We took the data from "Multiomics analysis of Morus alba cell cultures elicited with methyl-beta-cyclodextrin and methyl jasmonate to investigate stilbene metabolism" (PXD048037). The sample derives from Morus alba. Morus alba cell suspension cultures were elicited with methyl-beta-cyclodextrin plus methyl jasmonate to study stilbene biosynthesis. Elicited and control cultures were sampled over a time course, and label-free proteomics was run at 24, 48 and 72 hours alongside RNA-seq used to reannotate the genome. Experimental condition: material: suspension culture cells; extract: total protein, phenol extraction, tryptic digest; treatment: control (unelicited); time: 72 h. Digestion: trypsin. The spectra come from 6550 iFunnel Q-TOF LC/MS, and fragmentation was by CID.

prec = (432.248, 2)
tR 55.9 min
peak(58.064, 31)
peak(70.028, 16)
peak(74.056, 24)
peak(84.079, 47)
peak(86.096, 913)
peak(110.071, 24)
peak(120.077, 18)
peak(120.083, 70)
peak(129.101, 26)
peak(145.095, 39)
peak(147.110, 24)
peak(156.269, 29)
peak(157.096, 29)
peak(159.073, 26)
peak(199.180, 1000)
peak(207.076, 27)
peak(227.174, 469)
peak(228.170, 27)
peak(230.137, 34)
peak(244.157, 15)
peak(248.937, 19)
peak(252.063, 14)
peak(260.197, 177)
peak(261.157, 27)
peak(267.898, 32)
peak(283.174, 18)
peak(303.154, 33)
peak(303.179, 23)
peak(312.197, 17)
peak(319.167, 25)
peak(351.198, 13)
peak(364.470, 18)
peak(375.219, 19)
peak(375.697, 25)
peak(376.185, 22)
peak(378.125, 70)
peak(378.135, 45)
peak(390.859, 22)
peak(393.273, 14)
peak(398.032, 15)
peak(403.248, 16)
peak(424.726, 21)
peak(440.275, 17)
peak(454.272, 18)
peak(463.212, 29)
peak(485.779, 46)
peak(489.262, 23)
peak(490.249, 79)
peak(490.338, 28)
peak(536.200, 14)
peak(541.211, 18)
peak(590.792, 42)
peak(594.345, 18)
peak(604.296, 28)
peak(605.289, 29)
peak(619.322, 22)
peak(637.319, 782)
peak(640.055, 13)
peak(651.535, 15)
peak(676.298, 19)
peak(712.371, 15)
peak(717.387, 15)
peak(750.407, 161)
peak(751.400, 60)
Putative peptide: LIFDDIK [firm]
Modified residues: none | Matched intensity: 76% | Order taken from the database: none
Interpreted peaks:
peak(58.064, 31) ?
peak(70.028, 16) ?
peak(74.056, 24) ?
peak(84.079, 47) ?
peak(86.096, 913) Imm-L/I
peak(110.071, 24) ?
peak(120.077, 18) ?
peak(120.083, 70) Imm-F
peak(129.101, 26) y(1)-H2O
peak(145.095, 39) ?
peak(147.110, 24) y(1)
peak(156.269, 29) ?
peak(157.096, 29) ?
peak(159.073, 26) ?
peak(199.180, 1000) a(2)
peak(207.076, 27) ?
peak(227.174, 469) b(2)
peak(228.170, 27) ?
peak(230.137, 34) ?
peak(244.157, 15) ?
peak(248.937, 19) ?
peak(252.063, 14) ?
peak(260.197, 177) y(2)
peak(261.157, 27) int(IF)
peak(267.898, 32) ?
peak(283.174, 18) ?
peak(303.154, 33) ?
peak(303.179, 23) ?
peak(312.197, 17) ?
peak(319.167, 25) y(5)++
peak(351.198, 13) ?
peak(364.470, 18) ?
peak(375.219, 19) y(3)
peak(375.697, 25) ?
peak(376.185, 22) int(IFD)
peak(378.125, 70) ?
peak(378.135, 45) ?
peak(390.859, 22) ?
peak(393.273, 14) ?
peak(398.032, 15) ?
peak(403.248, 16) ?
peak(424.726, 21) ?
peak(440.275, 17) ?
peak(454.272, 18) ?
peak(463.212, 29) ?
peak(485.779, 46) ?
peak(489.262, 23) b(4)
peak(490.249, 79) y(4)
peak(490.338, 28) ?
peak(536.200, 14) ?
peak(541.211, 18) ?
peak(590.792, 42) ?
peak(594.345, 18) ?
peak(604.296, 28) b(5)
peak(605.289, 29) ?
peak(619.322, 22) ?
peak(637.319, 782) y(5)
peak(640.055, 13) ?
peak(651.535, 15) ?
peak(676.298, 19) ?
peak(712.371, 15) ?
peak(717.387, 15) b(6)
peak(750.407, 161) y(6)
peak(751.400, 60) ?